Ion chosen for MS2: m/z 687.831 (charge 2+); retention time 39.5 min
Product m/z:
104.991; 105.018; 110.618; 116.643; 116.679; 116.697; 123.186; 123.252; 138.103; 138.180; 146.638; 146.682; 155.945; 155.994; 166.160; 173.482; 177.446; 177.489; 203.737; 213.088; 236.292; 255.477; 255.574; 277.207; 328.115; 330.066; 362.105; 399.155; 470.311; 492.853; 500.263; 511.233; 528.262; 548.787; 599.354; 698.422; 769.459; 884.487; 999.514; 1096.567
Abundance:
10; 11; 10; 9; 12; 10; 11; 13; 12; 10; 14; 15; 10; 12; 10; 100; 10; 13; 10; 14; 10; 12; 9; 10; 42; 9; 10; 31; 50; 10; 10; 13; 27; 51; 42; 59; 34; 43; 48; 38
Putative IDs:
* YDPDDAVEPVVR (0.99)
Modifications: none
Chemical formula: C60H91N15O22
Intensity explained: 53%
Backbone bonds with an ion: 7 of 11
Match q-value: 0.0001
Residues the ladder does not order: Y1-D2, P9-R12
Annotation:
DP internal	213.088
DPD internal	328.115
PDDA internal	399.155
y4	470.311
y9^2	500.263
y10^2	548.787
y5	599.354
y6	698.422
y7	769.459
y8	884.487
y9	999.514
y10	1096.567

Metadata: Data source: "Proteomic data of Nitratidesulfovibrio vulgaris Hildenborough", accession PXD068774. Organism: Nitratidesulfovibrio vulgaris str. Hildenborough. The study examines how the sulfonamide antibiotic sulfamethoxazole (SMX) affects the physiology and proteome of the sulfate-reducing bacterium Nitratidesulfovibrio vulgaris Hildenborough, which transforms SMX anaerobically. Triplicate cultures grown on hydrogen plus acetate with sulfate, with or without 100 µM SMX, and SMX cultures grown with lactate and sulfate were harvested in stationary phase for label-free shotgun proteomics. Recorded for this sample: strain: Hildenborough DSM 644; material: whole cell pellet; treatment: no sulfamethoxazole; dose: 0 µM; medium: hydrogen, acetate, sulfate; time: day 31, late stationary phase; extract: tryptic digest of crude extract. Protein cleavage by trypsin. MS/MS on Orbitrap Fusion, fragmentation by HCD.